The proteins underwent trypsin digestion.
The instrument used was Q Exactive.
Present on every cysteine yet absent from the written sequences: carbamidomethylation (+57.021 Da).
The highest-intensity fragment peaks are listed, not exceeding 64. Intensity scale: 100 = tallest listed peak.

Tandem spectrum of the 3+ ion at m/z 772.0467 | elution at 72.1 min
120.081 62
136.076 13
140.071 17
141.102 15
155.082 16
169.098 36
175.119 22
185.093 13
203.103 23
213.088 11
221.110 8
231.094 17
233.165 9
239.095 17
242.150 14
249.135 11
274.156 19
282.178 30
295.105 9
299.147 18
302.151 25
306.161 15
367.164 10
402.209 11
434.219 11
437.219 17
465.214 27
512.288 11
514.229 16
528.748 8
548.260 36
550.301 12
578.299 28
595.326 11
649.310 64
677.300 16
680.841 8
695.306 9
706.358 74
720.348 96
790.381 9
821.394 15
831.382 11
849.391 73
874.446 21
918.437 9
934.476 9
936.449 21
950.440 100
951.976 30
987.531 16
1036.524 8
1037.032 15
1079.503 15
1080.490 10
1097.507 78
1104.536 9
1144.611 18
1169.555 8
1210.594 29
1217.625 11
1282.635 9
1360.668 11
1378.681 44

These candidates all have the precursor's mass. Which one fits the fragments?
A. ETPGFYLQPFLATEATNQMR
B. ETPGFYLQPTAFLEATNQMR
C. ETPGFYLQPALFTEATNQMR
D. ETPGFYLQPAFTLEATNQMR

Option C, ETPGFYLQPALFTEATNQMR. The number of matched b and y ions is 12 for A, 11 for B, 15 for C and 13 for D.

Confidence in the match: 0.99
Peaks accounted for: [(950.44, "y8"), (720.35, "y6"), (1097.51, "y9"), (706.36, "internal-PGFYLQ"), (849.39, "y7"), (649.31, "y5"), (120.08, "imm F"), (1378.68, "y12"), (169.10, "internal-PA"), (548.26, "y4"), (1210.59, "y10"), (578.30, "internal-PGFYL"), (465.21, "internal-PGFY"), (302.15, "internal-PGF"), (203.10, "a2"), (175.12, "y1"), (936.45, "b8"), (514.23, "b5-H2O"), (155.08, "internal-PG"), (677.30, "b6-H2O"), (141.10, "internal-PA-CO"), (306.16, "y2"), (1079.50, "y9-H2O"), (242.15, "internal-LQ"), (136.08, "imm Y"), (434.22, "y3"), (1360.67, "y12-H2O"), (831.38, "y7-H2O"), (1217.63, "b11"), (213.09, "b2-H2O"), (1080.49, "y9-NH3"), (367.16, "b4-H2O"), (1104.54, "b10"), (695.31, "b6"), (790.38, "b7-H2O"), (918.44, "b8-H2O"), (680.84, "y12-H2O++")]